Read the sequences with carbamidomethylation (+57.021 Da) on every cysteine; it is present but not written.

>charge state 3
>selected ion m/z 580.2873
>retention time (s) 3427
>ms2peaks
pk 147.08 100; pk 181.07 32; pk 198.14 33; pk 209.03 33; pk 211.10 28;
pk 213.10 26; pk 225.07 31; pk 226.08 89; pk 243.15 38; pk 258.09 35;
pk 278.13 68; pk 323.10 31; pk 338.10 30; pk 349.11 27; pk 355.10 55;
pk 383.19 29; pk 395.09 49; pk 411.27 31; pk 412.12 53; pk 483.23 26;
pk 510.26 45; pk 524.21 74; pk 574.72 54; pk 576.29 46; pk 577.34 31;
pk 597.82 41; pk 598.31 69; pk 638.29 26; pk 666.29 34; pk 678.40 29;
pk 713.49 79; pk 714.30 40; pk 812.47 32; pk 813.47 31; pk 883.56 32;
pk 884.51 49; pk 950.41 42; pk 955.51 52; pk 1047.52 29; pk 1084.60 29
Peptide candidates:
#1 QNEGVQEAAVHNALMK [highly likely]
Formula: C72H119N23O25S; Mass error: -3.9 ppm; Share of listed intensity explained: 30%; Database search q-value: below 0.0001; Source protein: Clathrin heavy chain (AB1Y20_005212, A0AB34J4Q6); Protein positions: 267-282
Peak identities:
147.08	y1
713.49	y6
278.13	y2
576.29	y5
510.26	b5-H2O
714.30	y6 13C
243.15	b2
883.56	y8
812.47	y7
638.29	b6-H2O

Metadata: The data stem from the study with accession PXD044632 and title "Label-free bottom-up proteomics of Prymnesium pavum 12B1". Material from Prymnesium parvum was analysed. Sample conditions: strain: 12B1; material: lyophilized cell pellet; extract: tryptic peptides (urea/SDS lysate). Enzyme used for proteolysis: trypsin. Instrument used: Orbitrap Fusion. Fragmentation used: HCD. MS2 resolution: low (0.5 m/z tolerance).